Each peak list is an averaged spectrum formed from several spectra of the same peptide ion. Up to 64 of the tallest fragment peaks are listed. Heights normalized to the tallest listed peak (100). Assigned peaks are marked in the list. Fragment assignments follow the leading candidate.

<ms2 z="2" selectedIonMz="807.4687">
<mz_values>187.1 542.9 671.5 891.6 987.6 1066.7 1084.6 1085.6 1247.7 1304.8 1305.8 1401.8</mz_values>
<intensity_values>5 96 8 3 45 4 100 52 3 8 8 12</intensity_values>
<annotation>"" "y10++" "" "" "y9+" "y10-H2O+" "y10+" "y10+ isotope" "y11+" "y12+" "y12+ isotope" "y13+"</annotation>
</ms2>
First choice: IVPGYPPVYTIGPLK
Probability: 0.90
Could also be: none
Chemical formula: C80H124N16O19; Bond coverage: 5 of 14; Order taken from the database: I1-V2, P7-K15

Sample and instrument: Taxon: Zea mays. Fragmentation | HCD. Fragment masses are of low resolution, good to about 0.5 m/z.